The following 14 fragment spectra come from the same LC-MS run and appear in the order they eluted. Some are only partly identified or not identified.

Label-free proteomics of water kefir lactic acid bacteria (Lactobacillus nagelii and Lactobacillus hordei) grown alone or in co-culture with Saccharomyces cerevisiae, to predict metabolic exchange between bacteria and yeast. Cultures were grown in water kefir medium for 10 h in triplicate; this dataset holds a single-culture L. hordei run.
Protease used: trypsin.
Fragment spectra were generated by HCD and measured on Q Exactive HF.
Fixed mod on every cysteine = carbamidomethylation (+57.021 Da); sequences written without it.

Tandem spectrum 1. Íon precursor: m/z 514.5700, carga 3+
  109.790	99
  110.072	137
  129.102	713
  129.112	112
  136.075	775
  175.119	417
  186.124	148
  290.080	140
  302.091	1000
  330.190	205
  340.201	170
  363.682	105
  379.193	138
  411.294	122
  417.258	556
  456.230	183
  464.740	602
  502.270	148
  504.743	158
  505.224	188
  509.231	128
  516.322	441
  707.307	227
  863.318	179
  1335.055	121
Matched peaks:
129.112  R immonium
136.075  Y immonium
175.119  y1+
340.201  y5++
417.258  y3+
516.322  y4+
707.307  y11++
863.318  b7+
Proposed peptide: KCESENDYVNKR
P(correct): 0.90
Alternatives: none close
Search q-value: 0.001; Protein's organism: Liquorilactobacillus hordei

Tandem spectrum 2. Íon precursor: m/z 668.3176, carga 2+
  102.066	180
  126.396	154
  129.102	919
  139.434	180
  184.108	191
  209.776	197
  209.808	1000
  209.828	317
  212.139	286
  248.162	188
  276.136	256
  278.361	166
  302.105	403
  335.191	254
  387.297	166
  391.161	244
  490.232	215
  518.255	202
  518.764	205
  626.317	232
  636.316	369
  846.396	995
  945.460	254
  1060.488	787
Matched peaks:
129.102  y1-H2O+
212.139  b2-CH4SO+
248.162  y2+
276.136  b2+
335.191  y3+
391.161  b3+
490.232  b4+
626.317  y5+
636.316  parent-CH4SO++
846.396  y7+
945.460  y8+
1060.488  y9+
Proposed peptide: M[Oxidation]KDVGYYQSTK
P(correct): 0.99
Alternatives: none close
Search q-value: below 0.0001; Protein's organism: Liquorilactobacillus hordei

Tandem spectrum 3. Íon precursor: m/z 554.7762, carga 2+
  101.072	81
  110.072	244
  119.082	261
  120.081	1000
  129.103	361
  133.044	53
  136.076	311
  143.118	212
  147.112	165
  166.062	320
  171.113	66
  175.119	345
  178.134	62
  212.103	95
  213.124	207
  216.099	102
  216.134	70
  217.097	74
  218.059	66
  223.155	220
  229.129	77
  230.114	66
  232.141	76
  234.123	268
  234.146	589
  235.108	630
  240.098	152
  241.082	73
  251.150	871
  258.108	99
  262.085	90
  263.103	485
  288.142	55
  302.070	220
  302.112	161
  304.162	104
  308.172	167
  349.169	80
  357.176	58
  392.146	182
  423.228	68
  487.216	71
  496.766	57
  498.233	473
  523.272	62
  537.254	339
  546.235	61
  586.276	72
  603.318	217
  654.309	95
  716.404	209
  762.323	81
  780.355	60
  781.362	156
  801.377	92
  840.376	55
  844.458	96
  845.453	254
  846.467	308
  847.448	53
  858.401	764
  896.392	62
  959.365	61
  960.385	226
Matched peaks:
110.072  H immonium
120.081  F immonium
129.103  y1-H2O+
136.076  Y immonium
147.112  y1+
216.134  y2-H2O+
223.155  a2+
234.146  y2+
235.108  YA internal
251.150  b2+
258.108  AAD internal
308.172  b3+
349.169  y3+
498.233  y9++
654.309  y6+
801.377  y7+
858.401  y8+
Proposed peptide: LHGFYAADSK
P(correct): 0.99
Alternatives: none close
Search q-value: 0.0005; Protein's organism: Liquorilactobacillus hordei

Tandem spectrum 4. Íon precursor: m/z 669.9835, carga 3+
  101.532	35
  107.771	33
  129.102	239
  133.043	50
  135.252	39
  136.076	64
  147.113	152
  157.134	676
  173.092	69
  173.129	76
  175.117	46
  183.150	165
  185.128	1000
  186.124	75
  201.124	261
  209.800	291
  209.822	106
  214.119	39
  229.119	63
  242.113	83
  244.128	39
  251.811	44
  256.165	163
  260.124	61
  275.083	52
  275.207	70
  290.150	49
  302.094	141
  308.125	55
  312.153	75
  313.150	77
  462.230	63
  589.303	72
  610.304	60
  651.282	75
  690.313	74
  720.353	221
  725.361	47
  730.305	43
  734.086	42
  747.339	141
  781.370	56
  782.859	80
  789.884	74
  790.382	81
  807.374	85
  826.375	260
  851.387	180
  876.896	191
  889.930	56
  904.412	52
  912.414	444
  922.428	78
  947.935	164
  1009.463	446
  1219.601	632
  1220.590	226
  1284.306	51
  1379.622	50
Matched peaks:
129.102  y1-H2O+
133.043  C(cam) immonium
147.113  y1+
157.134  a2+
173.092  AT internal
173.129  IS-CO internal
185.128  b2+
201.124  IS internal
242.113  ATS-H2O internal
244.128  AAT internal
256.165  b3+
260.124  ATS internal
275.083  NC internal
275.207  y2+
610.304  y11++
690.313  y12++
720.353  y6+
747.339  y13++
782.859  y14++
826.375  y15++
851.387  y7+
876.896  y16++
904.412  y8-H2O+
912.414  y17++
922.428  y8+
947.935  y18++
1009.463  y9+
1219.601  y11+
1379.622  y12+
Proposed peptide: IAATSANCPISAMSNDEKK
P(correct): 0.90
Alternatives: none close
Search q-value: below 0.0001; Protein's organism: Liquorilactobacillus hordei

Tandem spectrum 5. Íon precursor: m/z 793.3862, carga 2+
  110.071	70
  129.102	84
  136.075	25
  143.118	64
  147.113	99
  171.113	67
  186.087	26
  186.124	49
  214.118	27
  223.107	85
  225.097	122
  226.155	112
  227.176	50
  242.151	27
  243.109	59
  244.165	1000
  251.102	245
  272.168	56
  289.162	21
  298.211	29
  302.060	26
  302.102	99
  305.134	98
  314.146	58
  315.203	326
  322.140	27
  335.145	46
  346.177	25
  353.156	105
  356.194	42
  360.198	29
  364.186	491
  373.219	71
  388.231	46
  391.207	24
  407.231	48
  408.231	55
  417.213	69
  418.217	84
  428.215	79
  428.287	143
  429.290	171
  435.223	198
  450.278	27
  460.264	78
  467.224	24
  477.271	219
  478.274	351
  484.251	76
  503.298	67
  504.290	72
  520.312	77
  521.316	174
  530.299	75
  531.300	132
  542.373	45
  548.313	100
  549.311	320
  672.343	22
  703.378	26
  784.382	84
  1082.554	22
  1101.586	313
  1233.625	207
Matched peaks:
110.071  H immonium
225.097  b2+
289.162  y2+
335.145  b3-H2O+
353.156  b3+
388.231  y3+
672.343  y12-H2O++
703.378  y6+
784.382  parent-H2O++
1233.625  y11+
Proposed peptide: HSQPFTANSIDVNR
P(correct): 0.90
Alternatives: none close
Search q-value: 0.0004; Protein's organism: Liquorilactobacillus hordei

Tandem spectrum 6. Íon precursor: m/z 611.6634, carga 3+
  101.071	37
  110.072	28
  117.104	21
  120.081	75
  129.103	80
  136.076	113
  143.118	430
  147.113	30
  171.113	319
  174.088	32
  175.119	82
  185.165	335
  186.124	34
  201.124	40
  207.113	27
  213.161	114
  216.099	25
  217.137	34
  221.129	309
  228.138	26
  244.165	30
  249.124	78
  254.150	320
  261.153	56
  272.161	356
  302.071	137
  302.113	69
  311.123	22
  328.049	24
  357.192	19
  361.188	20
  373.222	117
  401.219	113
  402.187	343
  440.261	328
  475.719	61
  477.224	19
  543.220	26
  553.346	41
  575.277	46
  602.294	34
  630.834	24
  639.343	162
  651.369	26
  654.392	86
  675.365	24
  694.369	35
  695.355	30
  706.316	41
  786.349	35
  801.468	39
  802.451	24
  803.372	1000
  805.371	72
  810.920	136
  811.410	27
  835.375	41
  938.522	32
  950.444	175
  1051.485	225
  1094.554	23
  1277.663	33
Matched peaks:
101.071  Q immonium
110.072  H immonium
120.081  F immonium
175.119  y1+
185.165  a2+
213.161  b2+
440.261  y4+
477.224  PNQH internal
553.346  y5+
630.834  y11-NH3++
639.343  y11++
654.392  y6+
694.369  y12-H2O++
801.468  y7+
810.920  y14++
938.522  y8+
1277.663  y11+
Proposed peptide: LVTNQPNQHFTLPPAR
P(correct): 0.99
Alternatives: none close
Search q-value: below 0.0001; Protein's organism: Liquorilactobacillus hordei
Likely interfering peptide: AVTFPMNAENK/2 at m/z 611.30, with y1+ 147.113, b2+ 171.113, b3+ 272.161, y5+ 575.277, y6+ 706.316, y7+ 803.372, y8+ 950.444, y9+ 1051.485

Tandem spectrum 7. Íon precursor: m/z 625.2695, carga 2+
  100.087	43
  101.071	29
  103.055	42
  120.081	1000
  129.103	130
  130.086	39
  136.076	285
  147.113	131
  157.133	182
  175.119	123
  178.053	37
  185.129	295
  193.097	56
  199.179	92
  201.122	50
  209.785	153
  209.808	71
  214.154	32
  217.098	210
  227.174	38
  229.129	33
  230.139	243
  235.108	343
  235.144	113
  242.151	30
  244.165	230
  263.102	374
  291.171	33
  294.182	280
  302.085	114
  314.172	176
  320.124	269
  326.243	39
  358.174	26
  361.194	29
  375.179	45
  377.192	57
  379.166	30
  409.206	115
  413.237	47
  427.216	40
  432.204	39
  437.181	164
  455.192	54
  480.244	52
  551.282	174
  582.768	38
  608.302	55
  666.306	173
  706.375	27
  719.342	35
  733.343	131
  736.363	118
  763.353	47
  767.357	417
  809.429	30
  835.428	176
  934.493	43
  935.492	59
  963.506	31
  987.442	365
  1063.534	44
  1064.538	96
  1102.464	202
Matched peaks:
120.081  F immonium
129.103  y1-H2O+
130.086  y1-NH3+
136.076  Y immonium
147.113  y1+
235.108  a2+
263.102  b2+
294.182  y2+
320.124  b3+
375.179  y7-H2O++
409.206  y3+
480.244  y4+
551.282  y5+
666.306  y6+
767.357  y7+
987.442  y9+
1102.464  y10+
Proposed peptide: FDGYTDAADFK
P(correct): 0.99
Alternatives: none close
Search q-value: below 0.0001; Protein's organism: Liquorilactobacillus nagelii
Likely interfering peptide: LAEVVQNFAEK/2 at m/z 624.34, with b2+ 185.129, b3+ 314.172, b4+ 413.237, y5+ 608.302, y6+ 736.363, y7+ 835.428, y8+ 934.493, y9+ 1063.534

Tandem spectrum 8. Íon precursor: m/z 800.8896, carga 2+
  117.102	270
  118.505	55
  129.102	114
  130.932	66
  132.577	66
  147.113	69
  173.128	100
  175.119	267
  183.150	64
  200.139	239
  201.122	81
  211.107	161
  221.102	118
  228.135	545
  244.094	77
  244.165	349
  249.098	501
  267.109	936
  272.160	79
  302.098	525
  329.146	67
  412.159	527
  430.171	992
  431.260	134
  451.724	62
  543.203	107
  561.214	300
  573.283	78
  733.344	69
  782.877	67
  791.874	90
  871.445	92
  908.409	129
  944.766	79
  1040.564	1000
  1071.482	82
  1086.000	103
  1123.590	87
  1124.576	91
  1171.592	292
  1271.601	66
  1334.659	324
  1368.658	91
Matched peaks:
129.102  y1-H2O+
147.113  y1+
173.128  IS-CO internal
201.122  IS internal
244.165  y2+
249.098  b2-H2O+
267.109  b2+
272.160  ISA internal
412.159  b3-H2O+
430.171  b3+
543.203  b4-H2O+
561.214  b4+
791.874  parent-H2O++
1040.564  y10+
1171.592  y11+
1334.659  y12+
Proposed peptide: EHYMPISAEGELPK
P(correct): 0.90
Alternatives: none close
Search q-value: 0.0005; Protein's organism: Liquorilactobacillus hordei

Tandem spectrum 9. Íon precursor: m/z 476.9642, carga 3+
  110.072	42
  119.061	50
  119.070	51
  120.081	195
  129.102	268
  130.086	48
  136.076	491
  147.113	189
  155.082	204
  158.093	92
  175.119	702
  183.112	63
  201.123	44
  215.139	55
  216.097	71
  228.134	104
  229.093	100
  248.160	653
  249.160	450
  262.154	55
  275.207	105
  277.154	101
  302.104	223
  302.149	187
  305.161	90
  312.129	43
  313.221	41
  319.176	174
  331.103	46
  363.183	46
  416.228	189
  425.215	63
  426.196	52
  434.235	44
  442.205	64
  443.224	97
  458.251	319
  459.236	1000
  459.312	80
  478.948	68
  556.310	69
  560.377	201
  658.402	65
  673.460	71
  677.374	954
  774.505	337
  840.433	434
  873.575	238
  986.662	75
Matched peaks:
129.102  y1-H2O+
130.086  y1-NH3+
147.113  y1+
228.134  b2+
275.207  y2+
425.215  b4-H2O+
426.196  b4-NH3+
443.224  b4+
556.310  b5+
560.377  y5+
658.402  y12++
673.460  y6+
774.505  y7+
873.575  y8+
986.662  y9+
Proposed peptide: INNTLVTLTALKK
P(correct): 0.99
Alternatives: none close
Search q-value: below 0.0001; Protein's organism: Liquorilactobacillus hordei

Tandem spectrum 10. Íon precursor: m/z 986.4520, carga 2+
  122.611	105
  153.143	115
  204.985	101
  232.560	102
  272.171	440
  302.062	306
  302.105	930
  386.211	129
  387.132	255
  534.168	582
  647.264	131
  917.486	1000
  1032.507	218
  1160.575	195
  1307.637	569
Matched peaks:
272.171  y2+
386.211  y3+
387.132  b3-H2O+
534.168  b4-H2O+
647.264  b5-H2O+
917.486  y8+
1032.507  y9+
1160.575  y10+
1307.637  y11+
Proposed peptide: EM[Oxidation]QM[Oxidation]IFQDPYASLNPR
P(correct): 0.90
Alternatives: none close
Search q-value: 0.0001; Protein's organism: Liquorilactobacillus hordei

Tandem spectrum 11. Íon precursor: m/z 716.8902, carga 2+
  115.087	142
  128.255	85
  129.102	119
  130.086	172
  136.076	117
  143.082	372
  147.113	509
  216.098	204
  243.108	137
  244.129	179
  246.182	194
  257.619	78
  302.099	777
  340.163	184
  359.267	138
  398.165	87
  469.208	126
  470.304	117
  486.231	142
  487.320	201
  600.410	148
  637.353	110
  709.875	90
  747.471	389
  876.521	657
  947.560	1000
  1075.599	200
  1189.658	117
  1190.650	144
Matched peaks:
115.087  a2+
129.102  y1-H2O+
130.086  y1-NH3+
143.082  b2+
147.113  y1+
216.098  TN internal
243.108  NQ internal
244.129  b3+
246.182  y2+
340.163  b4-H2O+
359.267  y3+
469.208  b5-NH3+
470.304  y4-NH3+
486.231  b5+
487.320  y4+
600.410  y5+
637.353  y11-NH3++
747.471  y6+
876.521  y7+
947.560  y8+
1189.658  y10+
Proposed peptide: AATNQAEFLQLVK
P(correct): 0.99
Alternatives: none close
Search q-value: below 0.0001; Protein's organism: Liquorilactobacillus hordei

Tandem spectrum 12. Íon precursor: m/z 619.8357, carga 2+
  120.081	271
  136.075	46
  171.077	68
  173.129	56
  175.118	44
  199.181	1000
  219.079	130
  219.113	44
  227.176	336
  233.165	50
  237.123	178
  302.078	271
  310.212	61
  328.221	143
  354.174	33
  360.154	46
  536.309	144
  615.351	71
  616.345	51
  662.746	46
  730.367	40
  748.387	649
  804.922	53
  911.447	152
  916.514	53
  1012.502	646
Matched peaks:
120.081  F immonium
136.075  Y immonium
199.181  a2+
227.176  b2+
310.212  b3-H2O+
328.221  b3+
360.154  PDF internal
536.309  y4+
730.367  y6-H2O+
748.387  y6+
911.447  y7+
1012.502  y8+
Proposed peptide: IITYPDFLEK
P(correct): 0.90
Alternatives: none close
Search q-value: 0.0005; Protein's organism: Liquorilactobacillus hordei

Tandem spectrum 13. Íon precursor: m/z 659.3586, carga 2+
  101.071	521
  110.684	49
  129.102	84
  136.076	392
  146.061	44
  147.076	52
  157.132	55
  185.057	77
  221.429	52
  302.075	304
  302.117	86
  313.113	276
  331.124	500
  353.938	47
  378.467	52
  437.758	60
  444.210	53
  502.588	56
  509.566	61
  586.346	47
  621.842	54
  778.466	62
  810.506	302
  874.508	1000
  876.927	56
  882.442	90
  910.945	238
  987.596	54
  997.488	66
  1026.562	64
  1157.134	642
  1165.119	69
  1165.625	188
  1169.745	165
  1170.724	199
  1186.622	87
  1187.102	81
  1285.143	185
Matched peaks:
101.071  Q immonium
129.102  y1-H2O+
185.057  b2-H2O+
313.113  b3-H2O+
331.124  b3+
437.758  y8++
444.210  b4+
810.506  y8-CH4SO+
874.508  y8+
882.442  b8-H2O+
987.596  y9+
Proposed peptide: DSQIPVLM[Oxidation]LSAK
P(correct): 0.60
Alternatives: none of these [0.40]

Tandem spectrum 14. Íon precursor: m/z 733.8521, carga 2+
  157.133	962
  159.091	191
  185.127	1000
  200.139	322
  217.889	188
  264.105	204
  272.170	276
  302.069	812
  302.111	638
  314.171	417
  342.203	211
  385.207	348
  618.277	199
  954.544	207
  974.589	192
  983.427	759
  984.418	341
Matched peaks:
157.133  a2+
159.091  W immonium
185.127  b2+
302.111  WD internal
314.171  b3+
385.207  b4+
983.427  y7+
Proposed peptide: ALEAVWDWAYDK
P(correct): 0.90
Alternatives: none close
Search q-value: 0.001; Protein's organism: Liquorilactobacillus hordei